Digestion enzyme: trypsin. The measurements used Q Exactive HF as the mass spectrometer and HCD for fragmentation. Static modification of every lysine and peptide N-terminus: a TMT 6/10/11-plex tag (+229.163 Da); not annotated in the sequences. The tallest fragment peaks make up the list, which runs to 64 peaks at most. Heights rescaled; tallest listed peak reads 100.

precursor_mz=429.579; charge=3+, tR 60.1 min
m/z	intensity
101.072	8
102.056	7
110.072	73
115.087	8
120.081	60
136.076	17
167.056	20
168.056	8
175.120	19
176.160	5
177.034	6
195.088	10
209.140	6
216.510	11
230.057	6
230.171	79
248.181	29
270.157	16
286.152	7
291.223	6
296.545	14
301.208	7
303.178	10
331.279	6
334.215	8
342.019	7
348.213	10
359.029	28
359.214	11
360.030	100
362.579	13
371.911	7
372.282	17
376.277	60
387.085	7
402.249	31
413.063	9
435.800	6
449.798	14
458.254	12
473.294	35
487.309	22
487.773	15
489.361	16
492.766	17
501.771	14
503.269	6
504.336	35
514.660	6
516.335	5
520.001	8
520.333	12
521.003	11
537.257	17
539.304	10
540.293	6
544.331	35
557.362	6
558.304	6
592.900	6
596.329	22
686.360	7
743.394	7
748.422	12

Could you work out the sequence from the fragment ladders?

Precursor at m/z 429.579 and 3+, hence neutral mass 1285.715 Da.

y ladder as read from the C-terminus, with water plus a proton (19.018) as the base:
y1 175.120: +156.102 = R
y2 303.178: +128.058 = Q
y4 539.304: +236.126 = a mass that would fit H + V
y5 596.329: +57.025 = G
y6 743.394: +147.065 = F
The gap from the last y ion to the whole peptide (MH+) is 543.33, which corresponds to an unassigned stretch

In the b series, reading runs from the N-terminus and begins at a proton (1.007):
b1 301.208: +300.201 = A with the terminal +229.16
b3 473.294: +172.086 = a mass that would fit A + T
b4 544.331: +71.037 = A
b6 748.422: +204.091 = a mass that would fit F + G

Combined: A(172.086 Da)AFG(236.126 Da)QR. These steps give only the mass of each gap.

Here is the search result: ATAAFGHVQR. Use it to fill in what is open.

The gap of 172.086 is TA, calculated 172.085.
The gap of 236.126 is HV, calculated 236.127.
The whole peptide comes to 1285.709 Da, against 1285.715 measured.

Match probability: 99%
Peak labels: Q immonium = 101.072; H immonium = 110.072; F immonium = 120.081; y1 = 175.120; whole tag = 230.171; y4++ = 270.157; y2-NH3 = 286.152; b1 = 301.208; y2 = 303.178; b3 = 473.294; a4 = 516.335; y4 = 539.304; b4 = 544.331; y5 = 596.329; y6 = 743.394; b6 = 748.422